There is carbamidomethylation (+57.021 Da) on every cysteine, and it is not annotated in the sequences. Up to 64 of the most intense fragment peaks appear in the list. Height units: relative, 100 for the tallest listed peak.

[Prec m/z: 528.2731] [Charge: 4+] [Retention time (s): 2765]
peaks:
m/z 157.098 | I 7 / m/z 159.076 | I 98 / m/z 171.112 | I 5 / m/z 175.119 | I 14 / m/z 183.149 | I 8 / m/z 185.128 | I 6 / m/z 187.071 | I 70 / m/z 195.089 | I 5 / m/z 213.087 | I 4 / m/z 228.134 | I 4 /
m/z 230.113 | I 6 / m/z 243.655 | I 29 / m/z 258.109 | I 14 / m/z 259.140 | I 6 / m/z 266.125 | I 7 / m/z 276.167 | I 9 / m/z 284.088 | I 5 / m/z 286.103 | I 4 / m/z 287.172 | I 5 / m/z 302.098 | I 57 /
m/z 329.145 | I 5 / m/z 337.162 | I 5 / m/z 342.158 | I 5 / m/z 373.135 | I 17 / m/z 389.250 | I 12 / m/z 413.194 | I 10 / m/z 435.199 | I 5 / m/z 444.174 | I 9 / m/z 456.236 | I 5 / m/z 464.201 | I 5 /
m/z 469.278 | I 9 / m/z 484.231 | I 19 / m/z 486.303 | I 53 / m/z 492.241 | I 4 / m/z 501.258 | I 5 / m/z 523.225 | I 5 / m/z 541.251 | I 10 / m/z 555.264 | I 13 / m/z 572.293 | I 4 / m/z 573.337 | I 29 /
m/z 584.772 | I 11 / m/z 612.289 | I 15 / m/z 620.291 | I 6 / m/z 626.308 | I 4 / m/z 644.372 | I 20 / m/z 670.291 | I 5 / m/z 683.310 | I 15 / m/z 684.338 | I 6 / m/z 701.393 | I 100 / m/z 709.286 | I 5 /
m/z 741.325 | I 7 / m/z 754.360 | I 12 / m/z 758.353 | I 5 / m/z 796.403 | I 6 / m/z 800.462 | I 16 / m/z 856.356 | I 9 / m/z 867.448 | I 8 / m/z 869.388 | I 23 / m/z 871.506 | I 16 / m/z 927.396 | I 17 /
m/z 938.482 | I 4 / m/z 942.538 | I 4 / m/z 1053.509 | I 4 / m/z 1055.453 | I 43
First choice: DADAAAGHFAQIAAVGASPITR [99%]
Mods: none
Elemental formula: C91H144N28O30
Monoisotopic mass: 2109.0603 Da
Error: +1.4 ppm
Share of listed intensity explained: 81%
Cleavages seen: 18 of 21
Species: Caulobacter vibrioides
Observed mass: 2109.063 Da
Residues the ladder does not order: D1-A2, A6-H8
Ions assigned: 701.393 is y7, 159.076 is a2, 187.071 is b2, 302.098 is b3, 486.303 is y4, 1055.453 is b11, 573.337 is y5, 243.655 is y4++, 644.372 is y6, 484.231 is internal HFAQ, 373.135 is b4, 927.396 is b10, 871.506 is y9, 800.462 is y8, 258.109 is internal ADA, 175.119 is y1, 389.250 is y3, 584.772 is b12++, 413.194 is internal AGHF, 276.167 is y2, 469.278 is y4-NH3, 856.356 is b9, 444.174 is b5, 266.125 is internal AGH, 157.098 is internal VG, 185.128 is internal IA, 620.291 is b13++, 259.140 is y2-NH3, 195.089 is internal GH, 342.158 is internal GHF, 284.088 is b3-H2O, 287.172 is y5++, 329.145 is internal ADAA, 337.162 is internal AAGH, 709.286 is b8, 464.201 is b10++, 171.112 is internal AV, 942.538 is y10, 228.134 is internal AVG

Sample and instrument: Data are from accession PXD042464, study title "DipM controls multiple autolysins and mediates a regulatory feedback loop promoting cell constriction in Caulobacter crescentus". The sample was taken from Caulobacter vibrioides. Conditions of this sample: strain: NA1000 derivative; material: cells; extract: anti-FLAG co-immunoprecipitation after formaldehyde crosslinking. The protease used was trypsin. Instrument used: Q Exactive Plus. Fragmentation used: HCD.